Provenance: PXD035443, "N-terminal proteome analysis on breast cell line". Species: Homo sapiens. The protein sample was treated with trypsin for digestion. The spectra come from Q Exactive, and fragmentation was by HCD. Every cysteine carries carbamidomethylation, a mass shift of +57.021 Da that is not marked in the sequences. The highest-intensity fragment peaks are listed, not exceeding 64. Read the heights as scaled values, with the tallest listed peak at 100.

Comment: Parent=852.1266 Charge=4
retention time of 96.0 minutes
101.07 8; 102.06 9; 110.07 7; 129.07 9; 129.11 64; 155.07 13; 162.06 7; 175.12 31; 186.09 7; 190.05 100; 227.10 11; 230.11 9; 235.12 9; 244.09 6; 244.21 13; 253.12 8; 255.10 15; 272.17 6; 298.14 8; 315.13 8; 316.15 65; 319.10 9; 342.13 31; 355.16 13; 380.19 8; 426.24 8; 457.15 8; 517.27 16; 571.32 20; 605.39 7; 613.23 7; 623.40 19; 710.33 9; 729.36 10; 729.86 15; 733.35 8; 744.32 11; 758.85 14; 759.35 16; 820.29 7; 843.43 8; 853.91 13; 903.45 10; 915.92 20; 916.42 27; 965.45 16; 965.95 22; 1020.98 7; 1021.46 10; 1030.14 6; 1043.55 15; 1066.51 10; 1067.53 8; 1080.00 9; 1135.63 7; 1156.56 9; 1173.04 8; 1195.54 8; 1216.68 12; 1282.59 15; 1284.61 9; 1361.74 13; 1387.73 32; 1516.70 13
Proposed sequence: [+42.0106]-M[+15.9949]EPEQM[+15.9949]LEGQTQVAENPHSEYGLTDNVER, confident
PTMs: acetylation on the N-terminus, oxidation on M1 and oxidation on M6 | Calculated mass: 3404.4773 Da | Error: +0.0 ppm | Explained intensity: 47% | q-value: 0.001 | Source protein: Protein dpy-30 homolog (DPY30, Q9C005) | Position in protein: 1-29 | Taxon: Homo sapiens | Order not shown by the fragments: P3-M6, L7-Q10, T11-Q12, A14-N16, S19-E20, G22-L23, T24-D25, N26-E28
Identified fragments: 101.07 = Imm-Q, 102.06 = Imm-E, 110.07 = Imm-H, 162.06 = a1, 175.12 = y1, 190.05 = b1, 255.10 = b2-CH4SO, 315.13 = internal EGQ, 319.10 = b2, 355.16 = internal PEQ, 517.27 = y4, 710.33 = y12²⁺, 733.35 = y6, 744.32 = internal PEQM[+15.9949]LE, 758.85 = y13²⁺, 759.35 = y13²⁺ isotope, 820.29 = b6, 903.45 = y8, 915.92 = y16²⁺, 916.42 = y16²⁺ isotope, 965.45 = y17²⁺, 965.95 = y17²⁺ isotope, 1020.98 = y18-NH3²⁺, 1066.51 = y9, 1080.00 = y19²⁺, 1282.59 = y11, 1284.61 = y23-H2O²⁺, 1516.70 = y13